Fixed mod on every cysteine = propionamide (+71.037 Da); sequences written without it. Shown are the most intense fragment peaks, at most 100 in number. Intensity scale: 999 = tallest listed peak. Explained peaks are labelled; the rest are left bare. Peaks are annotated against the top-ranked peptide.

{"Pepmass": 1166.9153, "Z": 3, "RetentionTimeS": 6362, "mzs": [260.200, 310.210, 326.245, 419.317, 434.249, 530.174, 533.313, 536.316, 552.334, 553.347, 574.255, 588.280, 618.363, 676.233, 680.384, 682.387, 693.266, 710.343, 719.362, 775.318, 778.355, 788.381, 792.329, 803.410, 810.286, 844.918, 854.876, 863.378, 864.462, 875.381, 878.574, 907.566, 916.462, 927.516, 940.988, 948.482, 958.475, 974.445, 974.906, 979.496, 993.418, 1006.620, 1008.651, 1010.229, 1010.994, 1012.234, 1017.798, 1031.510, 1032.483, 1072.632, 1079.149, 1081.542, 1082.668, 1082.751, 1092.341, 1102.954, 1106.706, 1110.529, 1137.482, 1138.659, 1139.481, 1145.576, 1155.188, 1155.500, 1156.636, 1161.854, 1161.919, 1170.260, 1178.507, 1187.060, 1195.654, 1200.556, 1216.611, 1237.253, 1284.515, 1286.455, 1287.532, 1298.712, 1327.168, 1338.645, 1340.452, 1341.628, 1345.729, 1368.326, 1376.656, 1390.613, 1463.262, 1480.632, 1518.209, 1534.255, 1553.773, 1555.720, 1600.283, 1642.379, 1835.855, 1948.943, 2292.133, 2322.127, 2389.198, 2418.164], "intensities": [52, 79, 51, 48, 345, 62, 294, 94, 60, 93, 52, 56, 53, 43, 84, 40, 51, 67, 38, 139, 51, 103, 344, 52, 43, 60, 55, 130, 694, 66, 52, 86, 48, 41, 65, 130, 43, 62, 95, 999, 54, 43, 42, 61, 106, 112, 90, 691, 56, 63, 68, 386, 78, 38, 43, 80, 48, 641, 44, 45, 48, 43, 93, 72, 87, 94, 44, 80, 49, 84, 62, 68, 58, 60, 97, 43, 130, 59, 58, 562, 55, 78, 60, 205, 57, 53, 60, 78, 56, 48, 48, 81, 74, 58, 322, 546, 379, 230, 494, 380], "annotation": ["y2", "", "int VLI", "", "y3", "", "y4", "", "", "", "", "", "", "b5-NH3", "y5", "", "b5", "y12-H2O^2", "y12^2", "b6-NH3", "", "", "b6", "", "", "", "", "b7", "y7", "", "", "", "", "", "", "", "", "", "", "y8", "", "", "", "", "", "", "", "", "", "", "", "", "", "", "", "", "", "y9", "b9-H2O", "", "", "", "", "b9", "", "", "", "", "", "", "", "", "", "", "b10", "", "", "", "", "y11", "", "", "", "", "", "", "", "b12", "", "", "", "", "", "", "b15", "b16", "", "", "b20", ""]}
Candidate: QCDQFVAEYEPVLIEILVEVMDPSFVCLK
Match probability: 99%
Also possible: none found
Cleavages seen: 17 of 28
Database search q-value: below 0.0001
Protein: Prosaposin (PSAP, P07602)
Neutral mass: 3497.724 Da

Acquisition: Sample from Homo sapiens. Sample details: material: cerebral cortex; clinical group: chronic traumatic encephalopathy; extract: sarkosyl-insoluble fraction. The proteins had been digested by trypsin. Instrument | timsTOF Pro.